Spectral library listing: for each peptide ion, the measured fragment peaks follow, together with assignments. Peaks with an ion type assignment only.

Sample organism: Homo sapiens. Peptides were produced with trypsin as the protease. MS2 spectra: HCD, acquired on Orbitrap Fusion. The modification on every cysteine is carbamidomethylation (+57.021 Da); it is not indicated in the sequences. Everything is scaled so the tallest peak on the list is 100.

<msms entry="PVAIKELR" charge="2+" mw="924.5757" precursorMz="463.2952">
<mz>169.1337 175.1190 197.1287 268.1657 288.2027 414.7680 417.2446 545.3419 658.4233 729.4619 828.5306</mz>
<intensity>64 46 31 29 22 14 27 22 23 100 33</intensity>
<annotation>"a_2" "y_1" "b_2" "b_3" "y_2" "y_7^2" "y_3" "y_4" "y_5" "y_6" "y_7"</annotation>
</msms>
Posterior probability: 99%

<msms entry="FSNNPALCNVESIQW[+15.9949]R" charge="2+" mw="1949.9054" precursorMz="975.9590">
<mz>120.0803 169.0966 175.1184 283.1390 316.1246 331.1395 359.1816 377.1914 435.1981 446.1654 463.1937 505.2500 543.2173 560.2399 614.2559 618.3346 655.3210 705.3669 727.3416 744.8655 816.4024 834.4041 933.4762 1047.5203 1189.5475 1190.5182 1207.5497 1320.6343 1391.6702 1488.7234</mz>
<intensity>15 15 17 4 6 8 35 5 7 19 17 21 26 5 8 4 6 30 6 6 7 30 23 28 6 5 100 54 23 80</intensity>
<annotation>"imm(F)" "internal-PA" "y_1" "internal-NPA" "internal-SNN" "b_3-H2O" "y_2-H2O" "y_2" "a_4" "b_4-NH3" "b_4" "y_3" "b_5-NH3" "b_5" "b_6-NH3" "y_4" "internal-PALCNV" "y_5" "b_7-NH3" "y_12^2" "y_6-H2O" "y_6" "y_7" "y_8" "y_9-H2O" "y_9-NH3" "y_9" "y_10" "y_11" "y_12"</annotation>
</msms>
Posterior probability: 90%